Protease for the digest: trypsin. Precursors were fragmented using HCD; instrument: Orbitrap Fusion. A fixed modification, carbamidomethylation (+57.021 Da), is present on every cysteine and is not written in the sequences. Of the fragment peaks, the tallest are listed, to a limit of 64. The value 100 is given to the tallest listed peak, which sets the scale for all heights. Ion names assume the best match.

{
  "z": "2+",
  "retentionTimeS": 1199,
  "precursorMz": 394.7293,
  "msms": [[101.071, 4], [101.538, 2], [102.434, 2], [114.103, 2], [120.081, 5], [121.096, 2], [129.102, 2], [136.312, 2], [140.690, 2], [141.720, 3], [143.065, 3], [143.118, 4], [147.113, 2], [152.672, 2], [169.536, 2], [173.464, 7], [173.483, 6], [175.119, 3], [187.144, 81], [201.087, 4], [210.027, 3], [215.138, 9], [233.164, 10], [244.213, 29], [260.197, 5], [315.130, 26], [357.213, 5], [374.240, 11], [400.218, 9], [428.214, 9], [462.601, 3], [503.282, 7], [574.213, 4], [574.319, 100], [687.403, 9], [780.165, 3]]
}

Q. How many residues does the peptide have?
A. 7 residues long.

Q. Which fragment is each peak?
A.
147.113	y1 +K
260.197	y2 +L
374.240	y3 +N
503.282	y4 +E
574.319	y5 +A
687.403	y6 +L
215.138	b2 +TL
129.102	y1-H2O
357.213	y3-NH3
187.144	a2
201.087	internal AE
315.130	internal AEN
428.214	internal LAEN

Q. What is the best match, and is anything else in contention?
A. TLAENLK
Confidence: 99%

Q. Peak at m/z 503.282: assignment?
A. The peak at m/z 503.282 is assigned to y4, which represents the last 4 residues (ENLK), charge 1+.

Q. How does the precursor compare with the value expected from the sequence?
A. theoretical_mz=394.7293; error=+0.1 ppm.